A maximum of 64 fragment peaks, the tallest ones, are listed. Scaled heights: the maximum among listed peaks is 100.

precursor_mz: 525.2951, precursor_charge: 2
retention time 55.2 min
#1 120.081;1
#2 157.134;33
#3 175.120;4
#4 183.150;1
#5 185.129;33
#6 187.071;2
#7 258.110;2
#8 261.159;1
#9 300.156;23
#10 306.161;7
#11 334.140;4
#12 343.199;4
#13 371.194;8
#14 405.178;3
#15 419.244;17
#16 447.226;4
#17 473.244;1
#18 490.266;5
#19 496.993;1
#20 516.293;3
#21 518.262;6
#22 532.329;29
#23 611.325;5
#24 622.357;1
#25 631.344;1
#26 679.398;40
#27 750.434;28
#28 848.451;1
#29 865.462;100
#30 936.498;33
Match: LADAFILMR [firm, 99%]
Formula: C48H80N12O12S | Theoretical neutral mass: 1048.5739 Da | Matched intensity: 97% | Bond coverage: 8 of 8 | Protein match: Ribonucleoside-diphosphate reductase large subunit (RRM1, P23921) | Protein positions: 508-516 | Neutral mass: 1048.576 Da | Order not shown by the fragments: none
Matched peaks: F immonium 120.081 | a2 157.134 | y1 175.120 | b2 185.129 | internal-AD 187.071 | internal-ADA 258.110 | internal-FI 261.159 | b3 300.156 | y2 306.161 | internal-DAF 334.140 | a4 343.199 | b4 371.194 | internal-ADAF 405.178 | y3 419.244 | internal-DAFI 447.226 | a5 490.266 | precursor-H2O 2+ 516.293 | b5 518.262 | y4 532.329 | b6 631.344 | y5 679.398 | y6 750.434 | y7 865.462 | y8 936.498

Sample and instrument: Taxonomy: Homo sapiens. Which fragmentation method? HCD.